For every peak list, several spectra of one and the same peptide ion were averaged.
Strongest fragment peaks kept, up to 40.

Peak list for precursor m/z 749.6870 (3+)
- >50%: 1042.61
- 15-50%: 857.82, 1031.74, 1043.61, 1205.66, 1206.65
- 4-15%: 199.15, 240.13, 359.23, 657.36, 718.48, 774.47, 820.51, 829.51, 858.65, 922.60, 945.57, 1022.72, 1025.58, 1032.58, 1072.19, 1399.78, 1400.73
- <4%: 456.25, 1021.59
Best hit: NAAEFSIDGHYPVQELWDR (90%)
Formula: C101H143N27O32 | Intensity explained: 77% | Order taken from the database: N1-A2, A3-F5, S6-D8, G9-Y11, V13-Q14, E15-R19
Matched peaks:
mz,ion
240.13,b3-NH3
718.48,y5
820.51,a8
829.51,y6-NH3
857.82,y14++
922.60,y15-H2O++
945.57,y7
1022.72,y17-H2O++
1031.74,y17++
1042.61,y8
1043.61,y8 iso1
1205.66,y9 or b11
1399.78,y11
1400.73,y11 iso1

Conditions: Organism of origin: Zea mays. How were the ions fragmented? By HCD. Fragment tolerance: 0.5 m/z.